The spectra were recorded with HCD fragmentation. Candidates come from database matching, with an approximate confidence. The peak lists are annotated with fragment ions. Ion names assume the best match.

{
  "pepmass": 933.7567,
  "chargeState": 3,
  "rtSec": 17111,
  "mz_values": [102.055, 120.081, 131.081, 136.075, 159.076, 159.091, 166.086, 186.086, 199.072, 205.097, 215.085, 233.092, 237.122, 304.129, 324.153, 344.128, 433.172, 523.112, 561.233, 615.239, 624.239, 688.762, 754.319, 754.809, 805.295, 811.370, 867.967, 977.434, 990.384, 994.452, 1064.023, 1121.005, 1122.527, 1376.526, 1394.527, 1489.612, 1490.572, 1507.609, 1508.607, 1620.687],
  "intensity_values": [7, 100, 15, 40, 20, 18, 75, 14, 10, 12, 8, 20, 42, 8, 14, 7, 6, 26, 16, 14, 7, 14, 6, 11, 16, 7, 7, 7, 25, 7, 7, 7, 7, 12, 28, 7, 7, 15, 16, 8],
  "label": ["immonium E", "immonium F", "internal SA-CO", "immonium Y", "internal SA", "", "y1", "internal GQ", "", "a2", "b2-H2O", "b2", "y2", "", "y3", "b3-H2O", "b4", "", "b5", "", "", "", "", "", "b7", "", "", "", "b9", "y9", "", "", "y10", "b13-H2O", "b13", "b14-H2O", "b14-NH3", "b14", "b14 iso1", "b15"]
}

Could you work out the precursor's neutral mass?
2798.248 Da, calculated as (m/z − 1.00728) × 3.

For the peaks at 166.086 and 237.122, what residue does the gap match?
The difference is 71.036, which corresponds to alanine (A), residue mass 71.037.

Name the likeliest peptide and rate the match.
MTEAQEDGQSTSELIGQFGVGFYSAF
P(correct): 0.99
Could also be: none found

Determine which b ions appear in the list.
b2, b4, b5, b7, b9, b13, b14 and b15.

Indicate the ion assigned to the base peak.
m/z 120.081, ion immonium F, the immonium ion of phenylalanine.